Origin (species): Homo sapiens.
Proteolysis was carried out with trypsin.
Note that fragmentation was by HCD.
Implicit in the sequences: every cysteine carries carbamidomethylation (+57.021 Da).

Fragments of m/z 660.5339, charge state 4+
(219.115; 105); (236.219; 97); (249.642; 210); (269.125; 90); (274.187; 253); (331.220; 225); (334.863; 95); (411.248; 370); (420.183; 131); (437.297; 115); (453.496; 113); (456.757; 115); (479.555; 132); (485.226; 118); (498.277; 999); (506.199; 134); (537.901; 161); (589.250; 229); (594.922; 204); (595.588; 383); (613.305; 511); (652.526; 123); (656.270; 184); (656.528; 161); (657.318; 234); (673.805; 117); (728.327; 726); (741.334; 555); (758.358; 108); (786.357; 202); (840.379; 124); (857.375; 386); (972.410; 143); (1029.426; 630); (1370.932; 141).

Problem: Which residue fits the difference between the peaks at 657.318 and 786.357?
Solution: The gap amounts to 129.039; the matching residue is glutamate (E) at residue mass 129.043.

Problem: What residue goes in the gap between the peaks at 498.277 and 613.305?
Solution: Observed 115.028, residue mass 115.027, matched to aspartate (D).

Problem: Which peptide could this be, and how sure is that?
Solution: ERELEECQRNHEGDEDDSHVR
Assignment confidence: 99%

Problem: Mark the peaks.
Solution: 274.187 y2; 411.248 y3; 498.277 y4; 249.642 y4++; 613.305 y5; 728.327 y6; 857.375 y7; 972.410 y8; 1029.426 y9; 589.250 y19++++; 657.318 b5; 786.357 b6; 741.334 b11++; 594.922 b14+++; 420.183 y7-H2O++; 269.125 b2-NH3; 656.270 prec-NH3++++